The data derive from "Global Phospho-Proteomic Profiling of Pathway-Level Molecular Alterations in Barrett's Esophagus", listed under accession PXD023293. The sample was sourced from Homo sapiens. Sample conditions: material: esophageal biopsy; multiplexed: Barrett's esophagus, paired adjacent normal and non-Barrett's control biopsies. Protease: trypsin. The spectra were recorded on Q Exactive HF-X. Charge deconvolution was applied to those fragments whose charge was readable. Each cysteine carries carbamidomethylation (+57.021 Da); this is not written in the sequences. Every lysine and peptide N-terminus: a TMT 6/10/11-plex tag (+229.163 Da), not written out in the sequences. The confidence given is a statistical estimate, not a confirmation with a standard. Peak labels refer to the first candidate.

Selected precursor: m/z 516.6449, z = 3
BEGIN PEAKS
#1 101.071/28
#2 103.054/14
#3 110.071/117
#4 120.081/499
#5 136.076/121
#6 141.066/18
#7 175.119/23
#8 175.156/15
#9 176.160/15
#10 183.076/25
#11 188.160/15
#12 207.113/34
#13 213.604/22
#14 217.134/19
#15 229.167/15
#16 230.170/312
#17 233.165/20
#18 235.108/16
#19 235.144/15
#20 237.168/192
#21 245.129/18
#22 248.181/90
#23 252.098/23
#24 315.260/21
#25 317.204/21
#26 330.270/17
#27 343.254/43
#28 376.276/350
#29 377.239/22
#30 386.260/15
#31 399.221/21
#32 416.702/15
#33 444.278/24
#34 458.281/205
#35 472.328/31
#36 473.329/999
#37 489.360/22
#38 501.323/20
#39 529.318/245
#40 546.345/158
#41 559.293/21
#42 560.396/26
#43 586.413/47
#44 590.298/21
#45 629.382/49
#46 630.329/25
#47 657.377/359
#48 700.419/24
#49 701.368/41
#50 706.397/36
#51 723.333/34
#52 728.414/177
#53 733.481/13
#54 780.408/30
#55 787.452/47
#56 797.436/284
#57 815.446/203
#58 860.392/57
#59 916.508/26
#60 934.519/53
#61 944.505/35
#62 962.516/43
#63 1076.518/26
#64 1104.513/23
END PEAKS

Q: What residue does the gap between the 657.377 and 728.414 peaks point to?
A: Taking the difference yields 71.037, in agreement with alanine (A), residue mass 71.037.

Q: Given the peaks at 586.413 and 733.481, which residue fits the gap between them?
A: A gap of 147.068 fits phenylalanine (F), residue mass 147.068.

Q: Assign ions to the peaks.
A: Q immonium 101.071; F immonium 120.081; internal-SF-28 207.113; intact tag 230.170; internal-SF 235.108; y(2)^2 237.168; a(1) 315.260; b(1) 343.254; y(1) 376.276; b(2) 458.281; y(2) 473.329; a(3) 501.323; b(3) 529.318; y(3) 586.413; a(4) 629.382; b(4) 657.377; a(5) 700.419; b(5) 728.414; y(4) 733.481; a(6) 787.452; b(6)-18 797.436; b(6) 815.446; a(7) 934.519; b(7)-18 944.505; b(7) 962.516

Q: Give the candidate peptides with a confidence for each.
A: {"LDAQASFLPK": "very high, 99%"}

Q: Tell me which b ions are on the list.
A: b1, b2, b3, b4, b5, b6 and b7.

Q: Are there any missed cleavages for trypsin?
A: None present.